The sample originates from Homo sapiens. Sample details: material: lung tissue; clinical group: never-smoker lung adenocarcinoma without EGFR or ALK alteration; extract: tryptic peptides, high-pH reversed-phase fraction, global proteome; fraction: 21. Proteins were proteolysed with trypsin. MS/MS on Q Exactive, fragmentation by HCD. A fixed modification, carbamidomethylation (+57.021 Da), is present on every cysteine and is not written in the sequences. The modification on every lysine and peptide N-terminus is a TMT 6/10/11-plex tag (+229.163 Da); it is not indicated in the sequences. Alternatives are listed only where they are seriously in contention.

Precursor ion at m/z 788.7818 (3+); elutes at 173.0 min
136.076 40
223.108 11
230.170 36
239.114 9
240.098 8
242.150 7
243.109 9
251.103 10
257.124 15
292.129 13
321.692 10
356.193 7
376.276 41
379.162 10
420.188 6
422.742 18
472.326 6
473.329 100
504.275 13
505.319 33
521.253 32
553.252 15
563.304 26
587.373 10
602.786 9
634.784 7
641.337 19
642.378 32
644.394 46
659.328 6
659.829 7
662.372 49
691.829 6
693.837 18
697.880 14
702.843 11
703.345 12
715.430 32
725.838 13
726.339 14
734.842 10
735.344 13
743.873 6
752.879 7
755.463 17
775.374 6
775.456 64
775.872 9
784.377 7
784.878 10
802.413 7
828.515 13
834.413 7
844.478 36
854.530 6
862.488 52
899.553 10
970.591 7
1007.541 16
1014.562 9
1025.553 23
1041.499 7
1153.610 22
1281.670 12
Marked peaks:
m/z 376.276: y1
m/z 473.329: y2
m/z 587.373: y3
m/z 644.394: y4
m/z 715.430: y5
m/z 828.515: y6
m/z 899.553: y7
m/z 970.591: y8
m/z 563.304: b3
m/z 662.372: b4
m/z 775.456: b5
m/z 862.488: b6
m/z 1025.553: b7
m/z 1153.610: b8
m/z 1281.670: b9
m/z 844.478: b6-H2O
m/z 1007.541: b7-H2O
m/z 223.108: int SY-CO
m/z 242.150: int QL
m/z 243.109: int AGN
m/z 251.103: int SY
m/z 257.124: int QQ
m/z 292.129: int YQ
m/z 356.193: int LAGN
m/z 379.162: int SYQ
m/z 420.188: int YQQ
m/z 136.076: imm. Y
m/z 230.170: intact tag
Candidate: FGEVISYQQLAALAGNPK 99%
Bond coverage: 15 of 17; Protein match: Methylated-DNA--protein-cysteine methyltransferase (MGMT, P16455); Organism: Homo sapiens